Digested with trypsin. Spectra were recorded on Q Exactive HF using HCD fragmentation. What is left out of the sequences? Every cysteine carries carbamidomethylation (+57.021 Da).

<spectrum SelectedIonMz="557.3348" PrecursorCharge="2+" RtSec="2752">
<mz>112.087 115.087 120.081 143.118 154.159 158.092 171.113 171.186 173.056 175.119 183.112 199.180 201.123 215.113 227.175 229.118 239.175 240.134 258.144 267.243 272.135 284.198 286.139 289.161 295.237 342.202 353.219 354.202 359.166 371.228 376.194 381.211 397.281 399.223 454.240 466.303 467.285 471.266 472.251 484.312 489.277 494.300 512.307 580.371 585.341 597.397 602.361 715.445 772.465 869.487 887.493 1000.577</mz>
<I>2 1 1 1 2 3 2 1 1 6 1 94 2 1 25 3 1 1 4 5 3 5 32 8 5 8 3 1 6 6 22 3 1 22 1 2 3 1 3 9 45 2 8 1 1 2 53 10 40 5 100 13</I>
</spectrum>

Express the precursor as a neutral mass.
Neutral mass = 2 × (m/z − 1.00728) = 1112.655 Da.

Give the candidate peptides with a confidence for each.
LLDGLILSGGR
Certainty: 99%
Also possible: none

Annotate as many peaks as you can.
112.087 imm. R-NH3, 143.118 int. GL-CO, 158.092 y(1)-NH3, 171.113 int. GL, 173.056 int. DG, 175.119 y(1), 183.112 int. LS-H2O, 199.180 a(2), 201.123 int. LS, 215.113 y(2)-NH3, 227.175 b(2), 229.118 int. LD, 240.134 int. LSG-H2O, 258.144 int. LSG, 272.135 y(3)-NH3, 284.198 int. GLI, 286.139 int. LDG, 289.161 y(3), 342.202 b(3), 359.166 y(4)-NH3, 371.228 a(4), 376.194 y(4), 381.211 b(4)-H2O, 397.281 int. GLIL, 399.223 b(4), 471.266 y(5)-H2O, 472.251 y(5)-NH3, 484.312 a(5), 489.277 y(5), 494.300 b(5)-H2O, 512.307 b(5), 585.341 y(6)-NH3, 602.361 y(6), 715.445 y(7), 772.465 y(8), 869.487 y(9)-H2O, 887.493 y(9), 1000.577 y(10)

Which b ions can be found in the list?
b2, b3, b4 and b5.